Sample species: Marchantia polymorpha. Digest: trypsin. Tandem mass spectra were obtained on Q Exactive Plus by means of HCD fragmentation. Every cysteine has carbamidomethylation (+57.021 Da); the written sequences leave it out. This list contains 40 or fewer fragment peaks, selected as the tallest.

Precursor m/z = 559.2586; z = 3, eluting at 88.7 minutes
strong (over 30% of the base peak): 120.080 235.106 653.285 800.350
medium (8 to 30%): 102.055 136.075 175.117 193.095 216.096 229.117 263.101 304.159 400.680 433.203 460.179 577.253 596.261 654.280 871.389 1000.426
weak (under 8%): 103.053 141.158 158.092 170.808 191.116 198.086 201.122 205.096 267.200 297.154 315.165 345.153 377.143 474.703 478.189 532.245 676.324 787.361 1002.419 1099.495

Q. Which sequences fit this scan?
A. DFNTVVEAFGYEER
Assignment confidence: 99%
Next best: none in contention

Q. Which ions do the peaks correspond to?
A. 175.117: y1 | 304.159: y2 | 433.203: y3 | 596.261: y4 | 653.285: y5 | 800.350: y6 | 400.680: y6^2 | 871.389: y7 | 1000.426: y8 | 1099.495: y9 | 263.101: b2 | 377.143: b3 | 478.189: b4 | 577.253: b5 | 676.324: b6 | 158.092: y1-NH3 | 460.179: b4-H2O | 787.361: b7-H2O | 235.106: a2 | 198.086: internal NT-H2O | 201.122: internal TV | 205.096: internal FG | 216.096: internal NT | 229.117: internal VE | 297.154: internal NTV-H2O | 315.165: internal NTV | 102.055: E immonium | 120.080: F immonium | 136.075: Y immonium

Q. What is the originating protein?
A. TauD/TfdA-like domain-containing protein (AXG93_815s1170, A0A176W2M6), residues 73 to 86; number of other genes with the same peptide: 1.

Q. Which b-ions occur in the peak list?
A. b2, b3, b4, b5 and b6.

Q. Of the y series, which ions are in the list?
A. y1, y2, y3, y4, y5, y6, y7, y8 and y9.